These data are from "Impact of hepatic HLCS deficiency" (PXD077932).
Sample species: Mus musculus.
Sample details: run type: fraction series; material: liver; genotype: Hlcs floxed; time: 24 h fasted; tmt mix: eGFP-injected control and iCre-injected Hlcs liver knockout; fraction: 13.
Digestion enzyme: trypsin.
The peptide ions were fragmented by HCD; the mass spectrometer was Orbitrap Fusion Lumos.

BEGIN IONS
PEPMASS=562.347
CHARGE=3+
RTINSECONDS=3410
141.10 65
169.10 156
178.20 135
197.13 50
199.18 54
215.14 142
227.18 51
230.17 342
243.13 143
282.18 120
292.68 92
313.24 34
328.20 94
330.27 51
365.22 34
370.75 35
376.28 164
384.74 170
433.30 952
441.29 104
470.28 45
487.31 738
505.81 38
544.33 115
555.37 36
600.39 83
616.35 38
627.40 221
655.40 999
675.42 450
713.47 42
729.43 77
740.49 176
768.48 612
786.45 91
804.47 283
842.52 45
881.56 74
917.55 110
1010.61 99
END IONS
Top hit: K[TMT6plex]EPALLELEGK[TMT6plex]
Reliability: likely, 65%
Runners-up: [TMT6plex]-KEPALLELEGK[TMT6plex] (long shot, 30%)
From protein: Adenylyl cyclase-associated protein 1 (Cap1, P40124)
Precursor neutral mass: 1684.019 Da
Ion assignments (best match):
655.40 → b4
433.30 → y2
487.31 → b2
768.48 → b5
675.42 → y4
230.17 → cleaved tag
804.47 → y5
627.40 → a4
740.49 → a5
384.74 → b5^2
376.28 → y1
169.10 → PA internal
243.13 → LE internal
215.14 → LE-CO internal
282.18 → PAL internal
544.33 → y3-H2O
917.55 → y6
441.29 → b6^2
1010.61 → b7
328.20 → b4^2
292.68 → b3^2
786.45 → y5-H2O
881.56 → b6
141.10 → PA-CO internal
199.18 → LL-CO internal
227.18 → LL internal
330.27 → a1
470.28 → b2-NH3
505.81 → b7^2